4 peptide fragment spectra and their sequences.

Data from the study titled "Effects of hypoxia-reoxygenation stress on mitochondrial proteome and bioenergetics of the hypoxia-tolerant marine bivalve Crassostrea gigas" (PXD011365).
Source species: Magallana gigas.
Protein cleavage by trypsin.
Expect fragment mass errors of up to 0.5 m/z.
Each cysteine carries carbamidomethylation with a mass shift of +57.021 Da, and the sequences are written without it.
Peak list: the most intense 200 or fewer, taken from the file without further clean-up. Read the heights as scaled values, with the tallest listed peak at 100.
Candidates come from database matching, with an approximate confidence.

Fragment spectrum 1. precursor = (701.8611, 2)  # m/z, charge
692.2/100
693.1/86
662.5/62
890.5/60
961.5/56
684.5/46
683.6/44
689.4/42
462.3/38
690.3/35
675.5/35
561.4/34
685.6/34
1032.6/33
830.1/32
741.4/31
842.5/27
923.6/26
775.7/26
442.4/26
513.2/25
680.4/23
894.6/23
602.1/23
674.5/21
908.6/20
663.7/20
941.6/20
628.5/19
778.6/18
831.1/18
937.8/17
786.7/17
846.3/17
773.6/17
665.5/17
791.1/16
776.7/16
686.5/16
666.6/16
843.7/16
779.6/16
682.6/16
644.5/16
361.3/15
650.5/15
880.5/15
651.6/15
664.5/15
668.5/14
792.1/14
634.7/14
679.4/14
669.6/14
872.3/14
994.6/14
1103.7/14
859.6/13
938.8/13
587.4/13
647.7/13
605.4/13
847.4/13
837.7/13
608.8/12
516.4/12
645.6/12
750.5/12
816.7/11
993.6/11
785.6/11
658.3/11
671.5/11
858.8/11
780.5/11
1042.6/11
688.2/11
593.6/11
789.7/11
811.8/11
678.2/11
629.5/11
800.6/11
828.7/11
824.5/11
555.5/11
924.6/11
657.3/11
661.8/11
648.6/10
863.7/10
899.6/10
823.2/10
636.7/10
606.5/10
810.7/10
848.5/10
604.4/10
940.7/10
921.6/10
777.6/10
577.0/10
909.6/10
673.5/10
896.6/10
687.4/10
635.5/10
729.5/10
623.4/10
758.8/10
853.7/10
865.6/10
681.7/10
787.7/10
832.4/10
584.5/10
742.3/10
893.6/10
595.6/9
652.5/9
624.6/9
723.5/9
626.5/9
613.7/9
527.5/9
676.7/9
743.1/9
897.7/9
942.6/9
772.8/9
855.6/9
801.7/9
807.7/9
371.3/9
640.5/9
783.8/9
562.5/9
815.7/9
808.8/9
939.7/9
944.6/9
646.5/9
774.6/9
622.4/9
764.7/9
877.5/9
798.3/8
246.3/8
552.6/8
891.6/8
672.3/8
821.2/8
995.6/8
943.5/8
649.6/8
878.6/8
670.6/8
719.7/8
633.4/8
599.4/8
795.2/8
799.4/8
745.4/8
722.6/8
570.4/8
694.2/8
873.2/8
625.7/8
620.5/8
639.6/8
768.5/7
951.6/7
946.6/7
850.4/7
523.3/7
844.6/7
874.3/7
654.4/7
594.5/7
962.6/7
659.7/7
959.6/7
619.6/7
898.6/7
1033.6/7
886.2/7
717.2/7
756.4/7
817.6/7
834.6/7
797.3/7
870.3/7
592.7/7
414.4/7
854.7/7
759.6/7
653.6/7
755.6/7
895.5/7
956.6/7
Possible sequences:
- ADLAAADLTVTDAR - 0.99
Modifications: none; Chemical formula: C58H99N17O23; Calculated mass: 1401.7100 Da; Intensity explained: 21%; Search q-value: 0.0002
Assigned peaks:
y6 662.5
y8 890.5
y9 961.5
y4 462.3
y5 561.4
y10 1032.6
b8 741.4
b9 842.5
b10-H2O 923.6
b5 442.4
y6 iso1 663.7
b10 941.6
b9 iso1 843.7
y3 361.3
y11 1103.7
b11 1042.6
b9-H2O 824.5
b10-H2O iso1 924.6
b8 iso1 742.3
b10 iso1 942.6
b4 371.3
y5 iso1 562.5
y2 246.3
y8 iso1 891.6
y9 iso1 962.6
y10 iso1 1033.6
a5 414.4

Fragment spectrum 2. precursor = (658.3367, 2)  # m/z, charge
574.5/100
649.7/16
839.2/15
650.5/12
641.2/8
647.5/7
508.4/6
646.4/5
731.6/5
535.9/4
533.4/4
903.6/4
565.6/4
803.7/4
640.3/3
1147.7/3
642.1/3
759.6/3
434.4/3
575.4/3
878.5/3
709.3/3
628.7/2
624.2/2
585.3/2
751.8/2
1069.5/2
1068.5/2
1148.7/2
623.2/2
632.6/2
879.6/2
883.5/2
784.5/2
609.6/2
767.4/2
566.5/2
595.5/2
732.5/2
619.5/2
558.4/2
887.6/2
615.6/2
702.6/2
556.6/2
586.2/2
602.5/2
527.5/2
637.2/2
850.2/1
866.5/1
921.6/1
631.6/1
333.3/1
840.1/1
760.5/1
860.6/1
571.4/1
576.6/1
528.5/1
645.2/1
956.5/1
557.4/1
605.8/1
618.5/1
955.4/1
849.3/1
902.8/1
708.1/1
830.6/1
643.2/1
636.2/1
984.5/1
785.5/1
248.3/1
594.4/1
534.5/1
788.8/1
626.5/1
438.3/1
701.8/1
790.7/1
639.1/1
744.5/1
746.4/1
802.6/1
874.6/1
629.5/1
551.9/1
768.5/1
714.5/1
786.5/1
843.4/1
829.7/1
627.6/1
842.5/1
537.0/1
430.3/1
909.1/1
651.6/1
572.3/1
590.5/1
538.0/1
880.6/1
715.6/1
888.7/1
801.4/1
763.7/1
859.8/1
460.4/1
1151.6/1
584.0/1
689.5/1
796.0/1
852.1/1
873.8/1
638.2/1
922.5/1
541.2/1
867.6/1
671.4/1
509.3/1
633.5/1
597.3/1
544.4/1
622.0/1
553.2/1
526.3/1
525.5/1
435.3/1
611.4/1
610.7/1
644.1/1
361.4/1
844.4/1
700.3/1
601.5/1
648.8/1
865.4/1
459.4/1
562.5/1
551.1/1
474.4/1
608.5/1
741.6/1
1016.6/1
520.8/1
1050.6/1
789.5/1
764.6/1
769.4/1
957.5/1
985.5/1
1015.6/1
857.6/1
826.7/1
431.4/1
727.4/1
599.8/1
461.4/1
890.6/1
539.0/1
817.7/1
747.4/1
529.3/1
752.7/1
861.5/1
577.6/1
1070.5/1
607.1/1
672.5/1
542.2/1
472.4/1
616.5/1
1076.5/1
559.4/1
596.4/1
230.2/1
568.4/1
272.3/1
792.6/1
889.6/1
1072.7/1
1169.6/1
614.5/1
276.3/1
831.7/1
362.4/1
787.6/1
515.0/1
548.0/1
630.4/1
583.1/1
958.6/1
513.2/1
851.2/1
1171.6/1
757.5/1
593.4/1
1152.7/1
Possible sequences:
- ANDHFEQLLTK - 0.90
Modifications: none; Chemical formula: C58H90N16O19; Calculated mass: 1314.6568 Da; Intensity explained: 5%; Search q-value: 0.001
Assigned peaks:
y8++ 508.4
y6 731.6
y7 878.5
b5 585.3
b9 1068.5
y7 iso1 879.6
y6 iso1 732.5

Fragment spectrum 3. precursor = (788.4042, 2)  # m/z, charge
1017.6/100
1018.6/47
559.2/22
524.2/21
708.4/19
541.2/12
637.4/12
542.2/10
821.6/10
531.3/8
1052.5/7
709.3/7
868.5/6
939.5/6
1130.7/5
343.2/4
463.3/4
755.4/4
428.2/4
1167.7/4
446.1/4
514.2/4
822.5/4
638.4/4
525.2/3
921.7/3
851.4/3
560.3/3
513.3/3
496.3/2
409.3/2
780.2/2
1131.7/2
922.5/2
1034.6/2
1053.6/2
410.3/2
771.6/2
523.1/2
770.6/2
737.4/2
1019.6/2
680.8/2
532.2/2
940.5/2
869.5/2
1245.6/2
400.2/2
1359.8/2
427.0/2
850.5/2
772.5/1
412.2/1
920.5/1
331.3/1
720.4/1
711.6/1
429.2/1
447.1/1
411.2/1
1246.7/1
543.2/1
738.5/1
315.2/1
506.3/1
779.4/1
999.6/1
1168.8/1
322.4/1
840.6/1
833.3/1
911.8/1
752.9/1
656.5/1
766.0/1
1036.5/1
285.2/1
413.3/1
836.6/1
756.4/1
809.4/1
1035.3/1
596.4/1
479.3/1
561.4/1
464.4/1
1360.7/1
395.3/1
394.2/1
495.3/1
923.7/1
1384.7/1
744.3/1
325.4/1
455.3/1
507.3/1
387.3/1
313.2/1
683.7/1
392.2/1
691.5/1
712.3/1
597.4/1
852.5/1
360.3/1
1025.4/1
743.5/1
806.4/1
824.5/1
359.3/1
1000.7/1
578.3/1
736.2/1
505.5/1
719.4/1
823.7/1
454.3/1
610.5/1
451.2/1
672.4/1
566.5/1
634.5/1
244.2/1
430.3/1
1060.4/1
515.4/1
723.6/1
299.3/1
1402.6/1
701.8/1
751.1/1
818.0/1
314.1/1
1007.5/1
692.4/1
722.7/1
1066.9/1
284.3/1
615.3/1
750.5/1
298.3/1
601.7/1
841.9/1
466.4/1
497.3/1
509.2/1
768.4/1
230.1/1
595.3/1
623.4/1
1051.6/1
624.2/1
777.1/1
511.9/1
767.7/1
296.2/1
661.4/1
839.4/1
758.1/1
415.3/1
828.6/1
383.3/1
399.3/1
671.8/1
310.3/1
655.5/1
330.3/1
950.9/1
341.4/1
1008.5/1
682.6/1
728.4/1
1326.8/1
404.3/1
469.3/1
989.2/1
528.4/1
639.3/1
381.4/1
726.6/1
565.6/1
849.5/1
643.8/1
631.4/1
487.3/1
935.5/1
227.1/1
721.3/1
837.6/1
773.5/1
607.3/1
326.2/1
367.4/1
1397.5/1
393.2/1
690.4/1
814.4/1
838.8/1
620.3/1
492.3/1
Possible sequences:
- SENDLPVLAIDSFR - 0.99
Modifications: none; Chemical formula: C69H110N18O24; Calculated mass: 1574.7940 Da; Intensity explained: 71%; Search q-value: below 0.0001
Assigned peaks:
y9 1017.6
y9 iso1 1018.6
b5 559.2
y4 524.2
y6 708.4
b5-H2O 541.2
y5 637.4
y7 821.6
a5 531.3
b10 1052.5
y6 iso1 709.3
b8 868.5
b9 939.5
y10 1130.7
b7 755.4
b4-H2O 428.2
b11 1167.7
b4 446.1
y7 iso1 822.5
y4 iso1 525.2
b8-NH3 851.4
b5 iso1 560.3
y3 409.3
y10 iso1 1131.7
b10-H2O 1034.6
b10 iso1 1053.6
b7-H2O 737.4
b9 iso1 940.5
b8 iso1 869.5
b4-H2O iso1 429.2
b4 iso1 447.1
b7-H2O iso1 738.5
b11 iso1 1168.8
b7 iso1 756.4
b8-NH3 iso1 852.5

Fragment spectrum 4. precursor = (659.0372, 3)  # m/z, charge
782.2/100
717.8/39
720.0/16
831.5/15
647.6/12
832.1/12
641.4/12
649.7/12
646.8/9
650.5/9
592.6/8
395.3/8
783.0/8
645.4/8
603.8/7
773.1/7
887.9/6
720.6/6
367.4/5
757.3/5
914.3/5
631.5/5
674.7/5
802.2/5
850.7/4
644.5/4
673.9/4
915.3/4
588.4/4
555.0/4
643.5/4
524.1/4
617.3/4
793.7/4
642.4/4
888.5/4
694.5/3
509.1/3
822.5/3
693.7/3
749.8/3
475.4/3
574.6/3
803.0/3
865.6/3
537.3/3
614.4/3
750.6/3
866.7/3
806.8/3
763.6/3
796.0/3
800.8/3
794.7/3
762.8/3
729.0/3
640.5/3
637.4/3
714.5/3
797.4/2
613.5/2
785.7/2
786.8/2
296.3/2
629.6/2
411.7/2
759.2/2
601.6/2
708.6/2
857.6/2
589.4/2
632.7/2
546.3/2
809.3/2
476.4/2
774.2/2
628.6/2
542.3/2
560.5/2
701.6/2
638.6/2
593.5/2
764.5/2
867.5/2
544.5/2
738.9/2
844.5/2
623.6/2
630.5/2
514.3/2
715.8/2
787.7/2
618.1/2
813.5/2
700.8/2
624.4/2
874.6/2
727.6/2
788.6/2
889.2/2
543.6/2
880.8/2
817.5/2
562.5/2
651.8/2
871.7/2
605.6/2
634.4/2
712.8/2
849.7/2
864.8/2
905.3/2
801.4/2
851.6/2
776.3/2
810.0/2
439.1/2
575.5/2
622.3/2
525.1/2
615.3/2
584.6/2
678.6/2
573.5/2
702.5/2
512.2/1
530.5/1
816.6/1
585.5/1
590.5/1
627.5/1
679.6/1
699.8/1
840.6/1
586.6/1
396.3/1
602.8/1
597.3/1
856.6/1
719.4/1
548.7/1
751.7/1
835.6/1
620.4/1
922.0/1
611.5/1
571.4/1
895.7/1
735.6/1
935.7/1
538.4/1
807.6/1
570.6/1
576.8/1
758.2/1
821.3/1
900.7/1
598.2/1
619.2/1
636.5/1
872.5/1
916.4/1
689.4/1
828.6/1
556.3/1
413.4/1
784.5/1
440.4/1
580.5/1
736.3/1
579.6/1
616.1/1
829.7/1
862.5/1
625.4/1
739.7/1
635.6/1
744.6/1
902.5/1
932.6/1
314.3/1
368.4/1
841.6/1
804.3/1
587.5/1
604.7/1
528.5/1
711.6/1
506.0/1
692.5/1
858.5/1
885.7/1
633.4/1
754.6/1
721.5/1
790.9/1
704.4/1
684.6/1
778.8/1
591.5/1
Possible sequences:
- EALVESLNAILSPIHNVR - 0.99
Modifications: none; Chemical formula: C87H147N25O27; Calculated mass: 1974.0898 Da; Intensity explained: 25%; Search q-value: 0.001
Assigned peaks:
y14++ 782.2
y13++ 717.8
y15++ 831.5
y16+++ 592.6
b5 542.3